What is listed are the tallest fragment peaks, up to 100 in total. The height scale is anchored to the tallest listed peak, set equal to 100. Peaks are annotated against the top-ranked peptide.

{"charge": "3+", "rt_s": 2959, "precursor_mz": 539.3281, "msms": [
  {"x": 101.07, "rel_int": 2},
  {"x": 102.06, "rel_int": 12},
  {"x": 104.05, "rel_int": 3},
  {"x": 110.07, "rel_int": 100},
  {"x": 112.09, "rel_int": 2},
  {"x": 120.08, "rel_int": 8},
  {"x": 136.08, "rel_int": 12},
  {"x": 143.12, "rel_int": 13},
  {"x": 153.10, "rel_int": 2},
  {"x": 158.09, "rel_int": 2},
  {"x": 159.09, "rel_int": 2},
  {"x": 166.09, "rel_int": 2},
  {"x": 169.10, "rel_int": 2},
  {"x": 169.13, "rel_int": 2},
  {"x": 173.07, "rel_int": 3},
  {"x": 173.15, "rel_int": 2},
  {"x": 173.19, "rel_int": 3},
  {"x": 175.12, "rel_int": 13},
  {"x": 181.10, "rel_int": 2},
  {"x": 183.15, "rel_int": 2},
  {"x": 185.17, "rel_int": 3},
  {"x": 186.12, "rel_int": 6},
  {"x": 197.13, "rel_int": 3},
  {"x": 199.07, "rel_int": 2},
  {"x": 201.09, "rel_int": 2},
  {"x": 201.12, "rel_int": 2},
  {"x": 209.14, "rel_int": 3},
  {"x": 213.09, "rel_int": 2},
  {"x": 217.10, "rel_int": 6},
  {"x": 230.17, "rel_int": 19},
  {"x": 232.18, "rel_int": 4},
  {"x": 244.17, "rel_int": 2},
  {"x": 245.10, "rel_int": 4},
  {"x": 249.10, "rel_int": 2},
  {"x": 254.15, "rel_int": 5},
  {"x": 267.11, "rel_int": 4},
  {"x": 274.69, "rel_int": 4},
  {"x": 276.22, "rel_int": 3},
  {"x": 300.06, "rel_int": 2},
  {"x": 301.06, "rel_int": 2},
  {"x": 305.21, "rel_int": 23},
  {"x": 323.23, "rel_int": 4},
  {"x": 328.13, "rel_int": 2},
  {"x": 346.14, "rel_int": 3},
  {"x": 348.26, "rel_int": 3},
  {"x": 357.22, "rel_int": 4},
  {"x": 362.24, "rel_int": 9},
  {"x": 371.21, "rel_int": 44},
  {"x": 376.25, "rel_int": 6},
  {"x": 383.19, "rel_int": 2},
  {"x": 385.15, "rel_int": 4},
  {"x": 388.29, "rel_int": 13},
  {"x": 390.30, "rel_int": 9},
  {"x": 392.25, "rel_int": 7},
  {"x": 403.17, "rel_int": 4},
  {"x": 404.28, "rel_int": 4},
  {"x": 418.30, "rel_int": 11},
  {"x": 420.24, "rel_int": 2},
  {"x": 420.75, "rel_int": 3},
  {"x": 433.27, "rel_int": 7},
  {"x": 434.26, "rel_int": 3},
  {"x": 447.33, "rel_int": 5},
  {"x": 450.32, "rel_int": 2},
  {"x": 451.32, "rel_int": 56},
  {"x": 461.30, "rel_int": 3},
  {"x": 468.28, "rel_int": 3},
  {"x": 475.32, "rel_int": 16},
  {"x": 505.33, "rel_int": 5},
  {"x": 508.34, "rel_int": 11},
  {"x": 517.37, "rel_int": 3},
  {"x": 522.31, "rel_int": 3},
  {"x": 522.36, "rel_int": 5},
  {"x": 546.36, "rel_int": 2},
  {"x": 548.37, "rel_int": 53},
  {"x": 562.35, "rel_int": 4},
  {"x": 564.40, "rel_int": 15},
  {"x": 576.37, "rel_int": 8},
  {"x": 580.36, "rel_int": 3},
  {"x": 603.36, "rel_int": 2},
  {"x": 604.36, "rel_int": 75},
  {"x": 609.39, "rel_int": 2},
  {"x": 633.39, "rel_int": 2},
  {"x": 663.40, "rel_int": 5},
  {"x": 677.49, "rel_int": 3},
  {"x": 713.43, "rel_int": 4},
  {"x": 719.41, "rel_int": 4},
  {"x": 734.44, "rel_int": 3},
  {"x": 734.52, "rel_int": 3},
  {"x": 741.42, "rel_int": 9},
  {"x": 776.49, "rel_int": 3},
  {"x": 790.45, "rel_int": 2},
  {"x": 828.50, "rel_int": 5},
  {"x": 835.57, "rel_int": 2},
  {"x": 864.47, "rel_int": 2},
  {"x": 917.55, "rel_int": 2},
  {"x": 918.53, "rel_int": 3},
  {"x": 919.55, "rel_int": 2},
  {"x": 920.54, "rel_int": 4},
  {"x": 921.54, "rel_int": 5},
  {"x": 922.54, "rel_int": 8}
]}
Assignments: 451.32 -> y1; 548.37 -> y2; 274.69 -> y2^2; 663.40 -> y3; 776.49 -> y4; 362.24 -> b1; 475.32 -> b2; 604.36 -> b3; 741.42 -> b4; 371.21 -> b4^2; 420.75 -> b5^2; 447.33 -> a2; 576.37 -> a3; 713.43 -> a4; 213.09 -> int. DP; 249.10 -> int. EH-H2O; 267.11 -> int. EH; 102.06 -> imm(E); 110.07 -> imm(H); 305.21 -> whole tag
Peptide: (+304.21)-GIEHVIDPK(+304.21)
Estimated confidence: 0.99
Precursor mass error: +2.1 ppm; Matched intensity: 55%; Backbone bonds with an ion: 8 of 8; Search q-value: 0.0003; Precursor neutral mass: 1614.962 Da

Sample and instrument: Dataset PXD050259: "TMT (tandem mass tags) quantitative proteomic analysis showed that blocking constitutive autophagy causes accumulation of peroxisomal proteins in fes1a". Sample origin: Arabidopsis thaliana. Peptides were produced with trypsin as the protease. Spectra were acquired by HCD fragmentation; the instrument was Q Exactive HF.